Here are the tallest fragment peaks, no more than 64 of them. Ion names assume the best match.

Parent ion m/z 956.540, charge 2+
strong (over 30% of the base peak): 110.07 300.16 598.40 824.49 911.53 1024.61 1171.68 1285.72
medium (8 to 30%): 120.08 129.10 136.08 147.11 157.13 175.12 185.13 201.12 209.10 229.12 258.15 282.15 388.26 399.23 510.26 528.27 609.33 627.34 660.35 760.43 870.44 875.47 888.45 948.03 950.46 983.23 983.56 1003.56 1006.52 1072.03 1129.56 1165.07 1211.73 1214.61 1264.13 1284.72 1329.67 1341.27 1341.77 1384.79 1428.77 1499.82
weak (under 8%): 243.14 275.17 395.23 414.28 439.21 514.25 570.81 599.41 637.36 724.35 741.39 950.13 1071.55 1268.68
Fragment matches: 911.53 (y8), 1285.72 (y11), 598.40 (y5), 824.49 (y7), 300.16 (b3), 1024.61 (y9), 1171.68 (y10), 129.10 (y1-H2O), 1499.82 (y13), 528.27 (b5), 229.12 (b2), 510.26 (b5-H2O), 201.12 (a2), 120.08 (imm. F), 1384.79 (y12), 888.45 (b8), 282.15 (b3-H2O), 627.34 (b6), 147.11 (y1), 870.44 (b8-H2O), 388.26 (y3), 157.13 (int AL-CO), 399.23 (int VALD), 609.33 (b6-H2O), 185.13 (int AL), 258.15 (y2-NH3), 275.17 (y2), 395.23 (b4-H2O), 1268.68 (y11-NH3), 1071.55 (b10-NH3), 724.35 (b7-NH3)
Rank 1: EVALDVNFISPEPLLQK
Confidence: high, 90%
Mods: none
Chemical formula: C88H142N20O27
Theoretical neutral mass: 1911.0353 Da
Intensity explained: 67%
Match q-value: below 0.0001
Source protein: H(2)/formate:CoB-CoM heterodisulfide,ferredoxin reductase subunit B2 (hdrB2, Q6LYD8)
Organism: Methanococcus maripaludis
Precursor neutral mass: 1911.065 Da
Order not fixed by the main ion series: E1-V2, P11-E12, P13-L14

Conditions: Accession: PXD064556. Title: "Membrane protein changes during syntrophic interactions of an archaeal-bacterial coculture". The study covers Nitratidesulfovibrio vulgaris str. Hildenborough and Methanococcus maripaludis S2. Sample details: material: whole cells; medium: CCMA medium, anaerobic, 37 °C; time: stationary phase. Enzymatic digestion was performed using trypsin. Mass spectrometer Orbitrap Exploris 480, fragmentation HCD.